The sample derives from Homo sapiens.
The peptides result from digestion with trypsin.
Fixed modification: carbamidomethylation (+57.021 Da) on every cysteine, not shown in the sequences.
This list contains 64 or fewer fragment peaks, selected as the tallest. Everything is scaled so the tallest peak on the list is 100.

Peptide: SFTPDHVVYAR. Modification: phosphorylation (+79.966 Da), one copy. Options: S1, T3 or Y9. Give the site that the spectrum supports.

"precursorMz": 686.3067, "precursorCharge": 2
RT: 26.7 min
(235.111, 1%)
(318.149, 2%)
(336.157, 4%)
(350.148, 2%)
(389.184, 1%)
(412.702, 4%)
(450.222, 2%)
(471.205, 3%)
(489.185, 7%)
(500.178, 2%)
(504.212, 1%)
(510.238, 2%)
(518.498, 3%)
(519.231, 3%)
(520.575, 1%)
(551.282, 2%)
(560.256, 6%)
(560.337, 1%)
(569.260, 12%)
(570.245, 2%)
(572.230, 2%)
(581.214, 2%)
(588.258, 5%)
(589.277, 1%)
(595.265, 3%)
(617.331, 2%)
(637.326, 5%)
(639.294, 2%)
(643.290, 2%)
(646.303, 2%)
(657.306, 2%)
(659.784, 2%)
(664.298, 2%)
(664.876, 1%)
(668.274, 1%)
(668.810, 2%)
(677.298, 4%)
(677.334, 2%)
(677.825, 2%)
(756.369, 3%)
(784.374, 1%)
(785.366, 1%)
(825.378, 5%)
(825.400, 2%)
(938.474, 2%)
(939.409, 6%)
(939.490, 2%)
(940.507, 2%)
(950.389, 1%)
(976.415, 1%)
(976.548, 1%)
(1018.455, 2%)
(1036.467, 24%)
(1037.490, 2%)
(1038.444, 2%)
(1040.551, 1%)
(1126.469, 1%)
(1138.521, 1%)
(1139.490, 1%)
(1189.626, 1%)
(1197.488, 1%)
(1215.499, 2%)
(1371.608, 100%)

Site = Y9; peptide = SFTPDHVVY(+79.97)AR. The evidence from y3 at 489.185, y7 at 939.409 and y8 at 1036.467 fits Y9 and not T3. y3 at 489.185, y9^2+ at 569.260 and y8 at 1036.467: consistent with Y9, not with S1.

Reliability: 99%
Fragment annotation: 489.185 [y3 +Y(+79.97)AR], 588.258 [y4 +V], 412.702 [y6^2+ +HV], 939.409 [y7 +D], 1036.467 [y8 +P], 569.260 [y9^2+ +T], 235.111 [b2 +SF], 336.157 [b3 +T], 784.374 [b7], 1126.469 [b9 +VY(+79.97)], 1197.488 [b10 +A], 570.245 [y4-H2O], 1018.455 [y8-H2O], 560.256 [y9-H2O^2+], 318.149 [b3-H2O], 756.369 [a7], 637.326 [p-H3PO4^2+], 677.298 [p-H2O^2+], 1371.608 [p], 350.148 [int. PDH]